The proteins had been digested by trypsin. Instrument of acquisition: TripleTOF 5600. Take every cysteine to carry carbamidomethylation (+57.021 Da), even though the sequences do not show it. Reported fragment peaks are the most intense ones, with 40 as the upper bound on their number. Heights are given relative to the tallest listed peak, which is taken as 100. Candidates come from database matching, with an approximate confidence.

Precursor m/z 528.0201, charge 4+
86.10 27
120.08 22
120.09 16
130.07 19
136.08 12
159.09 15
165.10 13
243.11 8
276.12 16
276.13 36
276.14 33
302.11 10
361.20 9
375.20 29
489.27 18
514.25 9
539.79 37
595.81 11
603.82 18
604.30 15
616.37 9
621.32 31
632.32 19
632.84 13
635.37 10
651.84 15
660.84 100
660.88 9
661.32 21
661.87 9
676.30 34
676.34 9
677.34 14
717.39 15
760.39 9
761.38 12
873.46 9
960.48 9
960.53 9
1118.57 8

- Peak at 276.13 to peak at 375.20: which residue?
  The difference is 99.07, which corresponds to valine (V), residue mass 99.07.

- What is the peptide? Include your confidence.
  FQVWDLGGQTSIRPYWR (secure)

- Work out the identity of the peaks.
  86.10: imm(L/I)
120.08: imm(F)
136.08: imm(Y)
159.09: imm(W)
243.11: GGQ internal
276.13: b2
361.20: y2
375.20: b3
489.27: y7++
539.79: y8++
603.82: y9++
604.30: y4-NH3
621.32: y4
632.32: y10++
651.84: y11-H2O++
660.84: y11++
676.30: b5
717.39: y12++
760.39: y5-NH3
873.46: y6-NH3

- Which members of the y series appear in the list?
  y2, y4, y7, y8, y9, y10, y11 and y12.

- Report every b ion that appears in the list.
  b2, b3 and b5.

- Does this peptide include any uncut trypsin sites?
  No.